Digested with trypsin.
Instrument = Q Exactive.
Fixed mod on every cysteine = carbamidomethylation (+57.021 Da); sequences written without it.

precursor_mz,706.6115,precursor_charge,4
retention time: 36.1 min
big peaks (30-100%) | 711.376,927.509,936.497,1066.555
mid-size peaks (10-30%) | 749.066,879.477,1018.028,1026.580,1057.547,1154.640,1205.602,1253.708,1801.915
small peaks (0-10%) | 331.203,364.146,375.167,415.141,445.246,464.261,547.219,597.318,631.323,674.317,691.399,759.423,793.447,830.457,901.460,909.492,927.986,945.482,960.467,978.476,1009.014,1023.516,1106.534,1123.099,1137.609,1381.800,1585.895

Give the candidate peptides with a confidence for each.
TNTDFLPYNGDGFKVQVPAKWNPSK (confident)

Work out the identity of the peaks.
y3+: 331.203
int PYN: 375.167
y4+: 445.246
y8++: 464.261
int PYNGD: 547.219
int PAKWN: 597.318
y5+: 631.323
b6-H2O+: 674.317
y12++: 691.399
y19+++: 711.376
y20+++: 749.066
y6+: 759.423
y14++: 793.447
y7+: 830.457
y16++: 879.477
y8-H2O+: 909.492
y8+: 927.509
y17-NH3++: 927.986
y17++: 936.497
y18-H2O++: 1009.014
y18++: 1018.028
y9+: 1026.580
y19-H2O++: 1057.547
y19++: 1066.555
y20++: 1123.099
y10-NH3+: 1137.609
y10+: 1154.640
y11+: 1253.708
y12+: 1381.800
y14+: 1585.895

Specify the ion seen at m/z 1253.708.
The signal at m/z 1253.708 is annotated y11+: the last 11 residues (VQVPAKWNPSK), charge 1+.

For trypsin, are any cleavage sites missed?
2 found, after K14 and K20.

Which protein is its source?
Oxygen-evolving enhancer protein 2-1, chloroplastic (PSBP1, Q42029), residues 91 to 115.